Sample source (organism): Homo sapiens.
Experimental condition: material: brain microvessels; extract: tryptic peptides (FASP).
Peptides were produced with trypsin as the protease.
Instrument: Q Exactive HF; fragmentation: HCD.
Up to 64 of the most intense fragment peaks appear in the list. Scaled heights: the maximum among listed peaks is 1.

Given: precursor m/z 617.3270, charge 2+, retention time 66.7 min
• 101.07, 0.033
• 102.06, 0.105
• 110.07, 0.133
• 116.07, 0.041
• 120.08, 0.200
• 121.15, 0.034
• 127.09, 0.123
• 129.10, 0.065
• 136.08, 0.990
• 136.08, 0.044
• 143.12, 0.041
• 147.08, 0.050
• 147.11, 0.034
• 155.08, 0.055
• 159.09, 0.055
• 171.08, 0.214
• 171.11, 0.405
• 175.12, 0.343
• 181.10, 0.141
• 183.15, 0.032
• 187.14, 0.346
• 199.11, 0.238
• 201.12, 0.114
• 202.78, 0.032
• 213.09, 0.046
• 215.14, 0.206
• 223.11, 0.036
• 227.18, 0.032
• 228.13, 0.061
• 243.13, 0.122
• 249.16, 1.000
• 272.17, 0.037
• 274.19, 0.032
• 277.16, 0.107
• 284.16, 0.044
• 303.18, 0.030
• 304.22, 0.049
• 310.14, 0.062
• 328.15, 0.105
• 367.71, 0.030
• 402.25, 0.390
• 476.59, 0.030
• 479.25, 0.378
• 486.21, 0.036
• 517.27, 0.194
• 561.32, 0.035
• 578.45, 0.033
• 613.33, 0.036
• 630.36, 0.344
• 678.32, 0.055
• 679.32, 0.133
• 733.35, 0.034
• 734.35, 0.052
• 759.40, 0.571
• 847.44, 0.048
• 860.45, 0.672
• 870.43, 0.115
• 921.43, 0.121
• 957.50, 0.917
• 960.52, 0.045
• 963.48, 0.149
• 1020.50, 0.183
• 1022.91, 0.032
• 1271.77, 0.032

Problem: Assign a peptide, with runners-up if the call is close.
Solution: YIPTELDQVR
Probability: 99%

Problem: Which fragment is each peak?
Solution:
101.07 → Q immonium
102.06 → E immonium
136.08 → Y immonium
171.11 → internal-PT-CO
175.12 → y(1)
181.10 → internal-PT-H2O
199.11 → internal-PT
215.14 → internal-EL-CO
228.13 → internal-QV
243.13 → internal-EL
249.16 → a(2)
274.19 → y(2)
277.16 → b(2)
310.14 → internal-PTE-H2O
328.15 → internal-PTE
402.25 → y(3)
479.25 → y(8)(2+)
517.27 → y(4)
613.33 → y(5)-NH3
630.36 → y(5)
759.40 → y(6)
860.45 → y(7)
957.50 → y(8)

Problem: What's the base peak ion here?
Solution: It is a(2) at m/z 249.16: the first 2 residues (YI), charge 1+, minus CO.

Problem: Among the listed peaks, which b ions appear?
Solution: b2.

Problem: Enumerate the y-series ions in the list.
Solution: y1, y2, y3, y4, y5, y6, y7 and y8.

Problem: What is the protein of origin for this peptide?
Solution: Eukaryotic translation initiation factor 3 subunit M (EIF3M, Q7L2H7), residues 139 to 148.